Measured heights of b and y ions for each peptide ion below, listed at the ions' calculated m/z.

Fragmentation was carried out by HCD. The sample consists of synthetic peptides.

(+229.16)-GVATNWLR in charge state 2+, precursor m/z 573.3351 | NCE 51
m/z: 175.119 ab: 1.000 id: y1
m/z: 287.192 ab: 0.640 id: b1
m/z: 288.203 ab: 0.160 id: y2
m/z: 386.260 ab: 0.860 id: b2
m/z: 457.297 ab: 0.760 id: b3
m/z: 474.282 ab: 0.050 id: y3
m/z: 558.345 ab: 0.430 id: b4
m/z: 588.325 ab: 0.040 id: y4
m/z: 672.388 ab: 0.490 id: b5
m/z: 689.373 ab: 0.020 id: y5
m/z: 760.410 ab: 0.030 id: y6
m/z: 859.478 ab: 0.010 id: y7

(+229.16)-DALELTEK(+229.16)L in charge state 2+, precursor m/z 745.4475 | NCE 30
m/z: 345.197 ab: 0.800 id: b1
m/z: 416.234 ab: 0.600 id: b2
m/z: 489.360 ab: 0.600 id: y2
m/z: 529.318 ab: 0.600 id: b3
m/z: 618.402 ab: 0.200 id: y3
m/z: 658.361 ab: 0.800 id: b4
m/z: 679.900 ab: 1.000 id: b8++
m/z: 719.450 ab: 0.600 id: y4
m/z: 771.445 ab: 0.400 id: b5
m/z: 832.534 ab: 0.400 id: y5
m/z: 961.577 ab: 0.400 id: y6
m/z: 1001.535 ab: 0.200 id: b7
m/z: 1145.698 ab: 0.200 id: y8

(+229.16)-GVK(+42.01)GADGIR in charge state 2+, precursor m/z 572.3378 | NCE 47
m/z: 175.119 ab: 0.480 id: y1
m/z: 287.192 ab: 0.170 id: b1
m/z: 288.203 ab: 0.030 id: y2
m/z: 307.197 ab: 0.060 id: b4++
m/z: 345.224 ab: 1.000 id: y3
m/z: 386.260 ab: 0.180 id: b2
m/z: 400.229 ab: 0.020 id: b6++
m/z: 460.251 ab: 0.030 id: y4
m/z: 531.289 ab: 0.010 id: y5
m/z: 556.366 ab: 0.160 id: b3
m/z: 588.310 ab: 0.060 id: y6
m/z: 613.387 ab: 0.210 id: b4
m/z: 684.424 ab: 0.070 id: b5
m/z: 758.416 ab: 0.060 id: y7
m/z: 799.451 ab: 0.230 id: b6
m/z: 856.473 ab: 0.160 id: b7
m/z: 857.484 ab: 0.070 id: y8

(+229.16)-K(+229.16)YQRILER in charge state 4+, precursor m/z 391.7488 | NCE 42
m/z: 175.119 ab: 1.000 id: y1
m/z: 294.218 ab: 0.320 id: b1++
m/z: 304.162 ab: 0.270 id: y2
m/z: 343.719 ab: 0.030 id: y5++
m/z: 345.555 ab: 0.130 id: b4+++
m/z: 375.749 ab: 0.230 id: b2++
m/z: 383.250 ab: 0.020 id: b5+++
m/z: 407.748 ab: 0.040 id: y6++
m/z: 417.246 ab: 0.490 id: y3
m/z: 439.779 ab: 0.260 id: b3++
m/z: 489.280 ab: 0.130 id: y7++
m/z: 530.330 ab: 0.310 id: y4
m/z: 587.428 ab: 0.020 id: b1

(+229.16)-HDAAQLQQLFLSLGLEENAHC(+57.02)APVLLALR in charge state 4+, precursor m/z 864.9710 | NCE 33
m/z: 175.119 ab: 0.050 id: y1
m/z: 312.669 ab: 0.030 id: b4++
m/z: 359.240 ab: 0.040 id: y3
m/z: 367.229 ab: 0.020 id: b1
m/z: 376.698 ab: 0.330 id: b5++
m/z: 433.240 ab: 0.100 id: b6++
m/z: 482.256 ab: 0.030 id: b2
m/z: 497.269 ab: 0.180 id: b7++
m/z: 553.293 ab: 0.070 id: b3
m/z: 561.299 ab: 0.600 id: b8++
m/z: 575.332 ab: 0.040 id: y10++
m/z: 617.841 ab: 0.290 id: b9++
m/z: 624.330 ab: 0.110 id: b4
m/z: 691.375 ab: 0.050 id: b10++
m/z: 732.393 ab: 0.030 id: y13++
m/z: 752.389 ab: 0.210 id: b5
m/z: 781.529 ab: 0.090 id: y7
m/z: 796.914 ab: 0.040 id: y14++
m/z: 852.567 ab: 0.060 id: y8
m/z: 853.456 ab: 0.050 id: y15++
m/z: 865.473 ab: 1.000 id: b6
m/z: 881.967 ab: 0.260 id: y16++
m/z: 938.509 ab: 0.070 id: y17++
m/z: 982.025 ab: 0.240 id: y18++
m/z: 993.531 ab: 0.110 id: b7
m/z: 1012.597 ab: 0.090 id: y9
m/z: 1038.567 ab: 0.150 id: y19++
m/z: 1112.101 ab: 0.120 id: y20++
m/z: 1149.656 ab: 0.060 id: y10
m/z: 1168.643 ab: 0.050 id: y21++
m/z: 1220.693 ab: 0.040 id: y11
m/z: 1232.673 ab: 0.020 id: y22++
m/z: 1234.674 ab: 0.030 id: b9

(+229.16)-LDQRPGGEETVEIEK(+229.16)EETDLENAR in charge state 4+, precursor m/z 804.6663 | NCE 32
m/z: 371.724 ab: 0.125 id: b4++
m/z: 458.281 ab: 0.875 id: b2
m/z: 602.326 ab: 0.375 id: y5
m/z: 717.375 ab: 0.125 id: y10++
m/z: 838.439 ab: 0.125 id: y12++
m/z: 872.113 ab: 0.500 id: b19+++
m/z: 920.128 ab: 1.000 id: y22+++
m/z: 952.822 ab: 0.125 id: b21+++